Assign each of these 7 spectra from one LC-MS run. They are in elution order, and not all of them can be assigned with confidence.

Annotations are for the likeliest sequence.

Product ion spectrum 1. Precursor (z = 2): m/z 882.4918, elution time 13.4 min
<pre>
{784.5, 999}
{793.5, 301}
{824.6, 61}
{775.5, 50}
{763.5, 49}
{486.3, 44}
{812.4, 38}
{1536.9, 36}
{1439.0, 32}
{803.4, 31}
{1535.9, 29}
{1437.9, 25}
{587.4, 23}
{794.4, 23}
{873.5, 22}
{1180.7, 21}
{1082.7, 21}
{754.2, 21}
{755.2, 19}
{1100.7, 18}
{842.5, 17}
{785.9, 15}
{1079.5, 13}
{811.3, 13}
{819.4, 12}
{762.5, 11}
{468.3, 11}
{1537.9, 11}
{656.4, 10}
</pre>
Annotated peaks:
| m/z | ion |
|---|---|
| 468.3 | y4-H2O |
| 486.3 | y4 |
| 587.4 | b1 |
| 656.4 | b2-H3PO4 |
| 754.2 | b2 |
| 873.5 | prec-H2O++ |
| 1079.5 | y7-H3PO4 |
| 1180.7 | b4-H3PO4 |
Match: (+229.16)-K(+229.16)S(+79.97)K(+229.16)S(+79.97)PTLR
Assignment confidence: likely
Alternative assignments: (+229.16)-K(+229.16)S(+79.97)K(+229.16)SPT(+79.97)LR [unlikely]
These differ only in where the modification sits.
Source protein: Serine/threonine-protein kinase PRP4 homolog (PRP4K, Q13523)

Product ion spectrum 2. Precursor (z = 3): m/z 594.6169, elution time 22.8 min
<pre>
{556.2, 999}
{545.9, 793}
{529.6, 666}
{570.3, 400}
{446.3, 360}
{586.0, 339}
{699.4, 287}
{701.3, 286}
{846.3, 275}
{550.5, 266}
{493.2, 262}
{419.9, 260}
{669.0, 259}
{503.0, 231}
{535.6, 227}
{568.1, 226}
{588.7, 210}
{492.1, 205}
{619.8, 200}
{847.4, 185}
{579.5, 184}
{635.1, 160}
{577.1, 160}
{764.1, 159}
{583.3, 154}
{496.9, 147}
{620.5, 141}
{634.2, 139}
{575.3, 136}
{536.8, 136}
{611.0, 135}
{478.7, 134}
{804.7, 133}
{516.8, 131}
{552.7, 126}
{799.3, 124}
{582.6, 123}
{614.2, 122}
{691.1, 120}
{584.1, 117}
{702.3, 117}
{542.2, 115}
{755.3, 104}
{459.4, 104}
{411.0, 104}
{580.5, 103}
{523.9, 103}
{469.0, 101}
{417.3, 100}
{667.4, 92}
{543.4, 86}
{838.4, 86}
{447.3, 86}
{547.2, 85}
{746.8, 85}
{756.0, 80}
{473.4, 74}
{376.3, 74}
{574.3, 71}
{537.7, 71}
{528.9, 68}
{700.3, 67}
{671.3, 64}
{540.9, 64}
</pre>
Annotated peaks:
| m/z | ion |
|---|---|
| 417.3 | y3 |
| 446.3 | b2 |
| 447.3 | b2 13C |
| 469.0 | y7++ |
| 542.2 | y8++ |
| 614.2 | y5-H3PO4 |
| 669.0 | y11++ |
| 671.3 | a5 |
| 699.4 | b5 |
| 700.3 | b5 13C |
| 799.3 | y6 |
| 846.3 | b6 |
| 847.4 | b6 13C |
Match: (+229.16)-TDGPVFHSNT(+79.97)LER
Assignment confidence: probable
Alternative assignments: (+229.16)-TDGPVFHS(+79.97)NTLER [unlikely]
These differ only in where the modification sits.
PTMs: a TMT 6/10/11-plex tag on the N-terminus and phosphorylation on T10
Source protein: Angiomotin (AMOT, Q4VCS5)

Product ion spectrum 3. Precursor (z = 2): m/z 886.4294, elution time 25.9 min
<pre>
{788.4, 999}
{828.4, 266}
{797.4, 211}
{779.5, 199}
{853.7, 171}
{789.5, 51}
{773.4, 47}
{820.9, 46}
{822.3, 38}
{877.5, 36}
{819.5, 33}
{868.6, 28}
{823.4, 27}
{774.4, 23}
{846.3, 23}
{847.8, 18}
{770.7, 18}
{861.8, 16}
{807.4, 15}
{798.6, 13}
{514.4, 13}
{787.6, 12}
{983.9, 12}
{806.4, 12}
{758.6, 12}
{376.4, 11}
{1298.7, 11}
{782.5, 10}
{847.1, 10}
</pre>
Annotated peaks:
| m/z | ion |
|---|---|
| 376.4 | y1 |
| 514.4 | b3-H3PO4 |
| 819.5 | y5-H3PO4 |
| 877.5 | prec-H2O++ |
| 1298.7 | b9-H3PO4 |
Match: (+229.16)-QS(+79.97)SSRFNLS(+79.97)K(+229.16)
Assignment confidence: unlikely
Alternative assignments: (+229.16)-QSS(+79.97)SRFNLS(+79.97)K(+229.16) [unlikely]; (+229.16)-QSSS(+79.97)RFNLS(+79.97)K(+229.16) [unlikely]; (+229.16)-QS(+79.97)SS(+79.97)RFNLSK(+229.16) [unlikely]
These differ only in where the modification sits.

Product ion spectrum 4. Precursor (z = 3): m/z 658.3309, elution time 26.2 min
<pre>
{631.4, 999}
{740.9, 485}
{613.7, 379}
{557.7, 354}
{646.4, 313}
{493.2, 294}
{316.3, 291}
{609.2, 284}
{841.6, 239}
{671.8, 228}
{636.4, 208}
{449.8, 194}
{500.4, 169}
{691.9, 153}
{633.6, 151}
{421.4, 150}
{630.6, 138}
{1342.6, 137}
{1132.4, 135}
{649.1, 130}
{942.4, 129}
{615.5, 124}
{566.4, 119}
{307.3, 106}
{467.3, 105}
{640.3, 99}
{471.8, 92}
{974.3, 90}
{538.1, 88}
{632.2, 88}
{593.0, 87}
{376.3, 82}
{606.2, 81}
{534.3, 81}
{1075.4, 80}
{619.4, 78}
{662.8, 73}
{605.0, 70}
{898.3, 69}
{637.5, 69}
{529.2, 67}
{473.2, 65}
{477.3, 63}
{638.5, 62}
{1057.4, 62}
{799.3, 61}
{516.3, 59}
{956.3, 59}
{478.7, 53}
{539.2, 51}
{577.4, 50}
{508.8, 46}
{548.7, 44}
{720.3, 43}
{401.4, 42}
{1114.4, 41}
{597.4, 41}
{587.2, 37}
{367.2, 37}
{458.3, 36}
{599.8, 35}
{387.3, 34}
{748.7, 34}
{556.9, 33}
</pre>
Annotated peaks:
| m/z | ion |
|---|---|
| 316.3 | y4++ |
| 376.3 | y1 |
| 421.4 | y6++ |
| 449.8 | y7++ |
| 477.3 | y2 |
| 478.7 | b7-H2O++ |
| 500.4 | y8++ |
| 516.3 | y3-H2O |
| 529.2 | b8-H2O++ |
| 534.3 | y3 |
| 538.1 | b8++ |
| 557.7 | b9-H2O++ |
| 566.4 | b10-H3PO4++ |
| 606.2 | b10-H2O++ |
| 615.5 | b10++ |
| 631.4 | y4 |
| 632.2 | y4 13C |
| 662.8 | b11-H2O++ |
| 671.8 | b11++ or b12-H3PO4++ |
| 720.3 | b12++ |
| 841.6 | y6 |
| 956.3 | b7-H2O |
| 974.3 | b7 |
| 1057.4 | b8-H2O |
| 1075.4 | b8 |
| 1114.4 | b9-H2O |
| 1132.4 | b9 |
| 1342.6 | b11 |
Match: (+229.16)-TNS(+79.97)M(+15.99)GSATGPLPGTK(+229.16)
Assignment confidence: possible
Alternative assignments: (+229.16)-TNSM(+15.99)GS(+79.97)ATGPLPGTK(+229.16) [possible]
These differ only in where the modification sits.
Source protein: Zinc finger protein 609 (ZNF609, O15014)

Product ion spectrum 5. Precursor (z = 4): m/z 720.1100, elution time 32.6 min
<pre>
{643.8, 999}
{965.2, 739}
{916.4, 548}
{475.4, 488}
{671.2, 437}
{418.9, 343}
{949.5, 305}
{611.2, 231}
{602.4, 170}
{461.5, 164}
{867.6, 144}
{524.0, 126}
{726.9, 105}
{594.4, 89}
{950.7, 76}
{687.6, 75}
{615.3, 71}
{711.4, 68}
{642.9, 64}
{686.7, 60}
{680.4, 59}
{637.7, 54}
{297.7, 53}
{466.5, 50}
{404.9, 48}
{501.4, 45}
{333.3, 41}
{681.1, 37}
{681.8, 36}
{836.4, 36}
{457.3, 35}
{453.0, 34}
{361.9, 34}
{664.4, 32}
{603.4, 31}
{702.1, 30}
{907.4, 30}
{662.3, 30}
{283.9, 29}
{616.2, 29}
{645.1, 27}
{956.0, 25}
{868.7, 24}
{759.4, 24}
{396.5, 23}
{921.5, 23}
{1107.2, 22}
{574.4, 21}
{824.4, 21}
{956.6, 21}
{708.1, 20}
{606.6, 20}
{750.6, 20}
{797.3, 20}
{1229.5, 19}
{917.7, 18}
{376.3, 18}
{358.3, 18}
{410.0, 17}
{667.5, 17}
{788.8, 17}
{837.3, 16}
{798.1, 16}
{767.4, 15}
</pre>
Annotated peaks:
| m/z | ion |
|---|---|
| 297.7 | b3++ |
| 333.3 | b4++ |
| 361.9 | b5++ |
| 376.3 | y1 |
| 418.9 | b6++ |
| 457.3 | b2 |
| 475.4 | b7++ |
| 524.0 | b8++ |
| 594.4 | b3 |
| 602.4 | y3 |
| 603.4 | y3 13C |
| 611.2 | y16-H3PO4+++ or y15+++ |
| 643.8 | y16+++ |
| 702.1 | y12-H3PO4++ |
| 726.9 | b20-H3PO4+++ |
| 824.4 | y13++ |
| 836.4 | b6 |
| 837.3 | b6 13C |
| 867.6 | y15-H3PO4++ or y14++ |
| 916.4 | y15++ |
| 949.5 | b7 |
| 950.7 | b7 13C |
| 965.2 | y16++ |
| 1107.2 | y19++ |
Match: (+229.16)-QVHAGNLPPSFS(+79.97)EGSGGSRTPEK(+229.16)
Assignment confidence: unlikely
Alternative assignments: (+229.16)-QVHAGNLPPSFSEGSGGSRT(+79.97)PEK(+229.16) [unlikely]; (+229.16)-QVHAGNLPPS(+79.97)FSEGSGGSRTPEK(+229.16) [unlikely]; (+229.16)-QVHAGNLPPSFSEGS(+79.97)GGSRTPEK(+229.16) [unlikely]
These differ only in where the modification sits.
Source protein: OTU domain-containing protein 7B (OTUD7B, Q6GQQ9)

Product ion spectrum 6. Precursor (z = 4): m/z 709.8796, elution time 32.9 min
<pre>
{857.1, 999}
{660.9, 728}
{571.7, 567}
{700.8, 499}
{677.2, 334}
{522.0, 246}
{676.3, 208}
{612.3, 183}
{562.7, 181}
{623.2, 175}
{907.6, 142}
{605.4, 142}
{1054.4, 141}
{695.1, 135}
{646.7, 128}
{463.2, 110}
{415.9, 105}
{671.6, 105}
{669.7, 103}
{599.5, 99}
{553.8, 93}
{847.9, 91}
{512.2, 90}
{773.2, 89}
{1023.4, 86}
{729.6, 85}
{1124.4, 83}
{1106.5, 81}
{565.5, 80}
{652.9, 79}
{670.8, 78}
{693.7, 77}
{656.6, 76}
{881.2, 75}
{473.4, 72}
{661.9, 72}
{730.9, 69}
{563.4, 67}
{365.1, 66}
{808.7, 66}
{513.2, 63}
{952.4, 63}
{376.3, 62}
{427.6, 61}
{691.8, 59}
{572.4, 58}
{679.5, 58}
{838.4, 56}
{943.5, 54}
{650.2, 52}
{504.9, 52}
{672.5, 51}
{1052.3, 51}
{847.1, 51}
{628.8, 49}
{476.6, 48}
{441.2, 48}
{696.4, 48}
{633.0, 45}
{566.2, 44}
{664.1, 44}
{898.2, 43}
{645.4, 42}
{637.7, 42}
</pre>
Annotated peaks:
| m/z | ion |
|---|---|
| 376.3 | y1 |
| 415.9 | y3++ |
| 522.0 | y5++ |
| 562.7 | b10-H3PO4++ or b9++ |
| 571.7 | y12+++ |
| 605.4 | y13+++ |
| 623.2 | y7++ or y14-H2O+++ |
| 646.7 | b11++ |
| 729.6 | y9++ |
| 773.2 | y10++ |
| 808.7 | y11++ |
| 857.1 | y12++ |
| 907.6 | y13++ |
| 952.4 | b7 |
| 1023.4 | b8 |
| 1106.5 | b9-H2O |
| 1124.4 | b9 |
Match: (+229.16)-NSSS(+79.97)PVAATPASVNTTPDK(+229.16)PK(+229.16)
Assignment confidence: likely
Alternative assignments: (+229.16)-NSS(+79.97)SPVAATPASVNTTPDK(+229.16)PK(+229.16) [unlikely]; (+229.16)-NS(+79.97)SSPVAATPASVNTTPDK(+229.16)PK(+229.16) [unlikely]
These differ only in where the modification sits.
Source protein: Transcription factor HES-1 (HES1, Q14469)

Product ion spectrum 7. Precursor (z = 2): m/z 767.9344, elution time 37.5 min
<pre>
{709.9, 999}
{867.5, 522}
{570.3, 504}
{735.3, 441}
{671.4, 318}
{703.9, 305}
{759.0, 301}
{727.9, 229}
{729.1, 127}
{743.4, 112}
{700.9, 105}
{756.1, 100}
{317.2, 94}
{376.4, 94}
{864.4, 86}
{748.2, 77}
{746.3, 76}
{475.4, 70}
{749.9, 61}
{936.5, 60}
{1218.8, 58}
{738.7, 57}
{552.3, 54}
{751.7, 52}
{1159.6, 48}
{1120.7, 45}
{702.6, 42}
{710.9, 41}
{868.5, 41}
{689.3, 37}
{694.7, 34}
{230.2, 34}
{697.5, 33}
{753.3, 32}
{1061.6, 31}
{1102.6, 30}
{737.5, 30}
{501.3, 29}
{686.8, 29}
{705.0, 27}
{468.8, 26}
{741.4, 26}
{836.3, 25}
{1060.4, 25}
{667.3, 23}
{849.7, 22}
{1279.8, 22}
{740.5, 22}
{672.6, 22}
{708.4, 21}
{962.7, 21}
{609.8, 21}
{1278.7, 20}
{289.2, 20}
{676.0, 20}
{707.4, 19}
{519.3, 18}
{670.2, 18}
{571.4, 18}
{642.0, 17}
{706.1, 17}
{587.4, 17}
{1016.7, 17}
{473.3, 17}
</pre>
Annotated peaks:
| m/z | ion |
|---|---|
| 289.2 | a1 |
| 317.2 | b1 |
| 376.4 | y1 |
| 468.8 | y7-H3PO4++ |
| 473.3 | a3 |
| 475.4 | y2 |
| 501.3 | b3 |
| 570.3 | b4-H3PO4 |
| 571.4 | b4-H3PO4 13C |
| 667.3 | b5-H3PO4 |
| 671.4 | y4 |
| 672.6 | y4 13C |
| 759.0 | prec-H2O++ |
| 864.4 | b6 |
| 867.5 | y6 |
| 868.5 | y6 13C |
| 936.5 | y7-H3PO4 |
| 962.7 | b8-H3PO4 |
| 1016.7 | y7-H2O |
| 1060.4 | b8 |
| 1061.6 | b9-H3PO4 |
| 1120.7 | y9-H3PO4 |
| 1159.6 | b9 |
| 1218.8 | y9 |
Match: (+229.16)-SPSS(+79.97)PVPVVK(+229.16)
Assignment confidence: confident
PTMs: a TMT 6/10/11-plex tag on the N-terminus, phosphorylation on S4 and a TMT 6/10/11-plex tag on K10
Source protein: Coiled-coil domain-containing protein 66 (CCDC66, A2RUB6)

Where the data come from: Source organism: Homo sapiens. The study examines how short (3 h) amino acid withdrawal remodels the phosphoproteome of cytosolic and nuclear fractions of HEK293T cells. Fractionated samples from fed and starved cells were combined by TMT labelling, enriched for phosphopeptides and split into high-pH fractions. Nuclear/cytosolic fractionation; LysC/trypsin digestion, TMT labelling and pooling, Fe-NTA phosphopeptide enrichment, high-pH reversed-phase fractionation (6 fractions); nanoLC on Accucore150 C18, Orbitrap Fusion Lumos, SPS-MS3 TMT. Experimental condition: strain: HEK293T; material: cells; extract: phosphopeptide enrichment (Fe-NTA); fraction: 6. Cleavage enzyme: trypsin. Which instrument and fragmentation? Orbitrap Fusion Lumos and CID. Fragment masses are of low resolution, good to about 0.5 m/z.